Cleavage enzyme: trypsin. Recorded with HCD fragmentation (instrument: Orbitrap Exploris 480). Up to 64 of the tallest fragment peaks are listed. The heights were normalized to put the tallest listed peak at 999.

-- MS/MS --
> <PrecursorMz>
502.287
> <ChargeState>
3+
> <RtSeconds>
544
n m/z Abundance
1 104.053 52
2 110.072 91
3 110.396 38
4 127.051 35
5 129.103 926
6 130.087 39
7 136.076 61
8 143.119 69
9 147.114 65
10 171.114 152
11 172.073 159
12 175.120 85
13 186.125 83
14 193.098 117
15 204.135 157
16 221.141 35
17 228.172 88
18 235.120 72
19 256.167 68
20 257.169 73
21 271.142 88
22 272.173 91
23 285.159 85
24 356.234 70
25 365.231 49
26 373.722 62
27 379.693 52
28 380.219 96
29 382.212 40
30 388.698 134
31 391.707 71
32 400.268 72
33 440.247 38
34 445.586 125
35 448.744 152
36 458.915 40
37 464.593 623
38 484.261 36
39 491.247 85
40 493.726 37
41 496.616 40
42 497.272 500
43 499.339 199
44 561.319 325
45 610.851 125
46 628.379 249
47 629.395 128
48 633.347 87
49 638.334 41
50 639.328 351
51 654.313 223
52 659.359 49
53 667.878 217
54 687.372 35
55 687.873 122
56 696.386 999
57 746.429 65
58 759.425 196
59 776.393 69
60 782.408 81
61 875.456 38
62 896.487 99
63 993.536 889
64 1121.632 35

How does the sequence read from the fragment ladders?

Since the precursor at m/z 502.287 has charge 3+, its neutral mass is 1503.839 Da.

The y ladder begins at 19.018 (water plus a proton) and is read from the C-terminus:
y1 175.120: +156.102 = R
y2 272.173: +97.053 = P
y3 400.268: +128.095 = K
y4 499.339: +99.071 = V
y5 628.379: +129.040 = E
y6 759.425: +131.046 = M
y7 896.487: +137.062 = H
y8 993.536: +97.049 = P
y9 1121.632: +128.096 = K
The last y ion falls 383.21 short of MH+, which corresponds to a gap (residues unknown)

Series: b; read from: N-terminus; start: a proton (1.007):
b2 171.114: +170.107 = maybe A + V, or G + L/I; order not shown
b3 285.159: +114.045 = N
b 746.429: +461.270 = a gap (residues unknown)

Given the precursor mass, the b ion at 285.159 and the y ion at 1121.632 break bonds that are 99.06 apart: V

That gives [170.107]NVKPHMEVKPR; these steps do not settle the rest.

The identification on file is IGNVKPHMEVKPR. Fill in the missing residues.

170.107: IG, 170.106 by calculation
Peptide mass: 1503.834 Da (calculated).

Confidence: 99%
Ion assignments:
175.120  y1
272.173  y2
400.268  y3
499.339  y4
628.379  y5
759.425  y6
380.219  y6²⁺
896.487  y7
448.744  y7²⁺
993.536  y8
497.272  y8²⁺
1121.632  y9
561.319  y9²⁺
610.851  y10²⁺
667.878  y11²⁺
445.586  y11³⁺
696.386  y12²⁺
464.593  y12³⁺
171.114  b2
285.159  b3
746.429  b7
373.722  b7²⁺
659.359  y11-NH3²⁺
687.372  y12-H2O²⁺
687.873  y12-NH3²⁺
143.119  a2
496.616  precursor-NH3³⁺
172.073  int. GN
228.172  int. VK
235.120  int. PH
271.142  int. GNV
104.053  Imm-M
110.072  Imm-H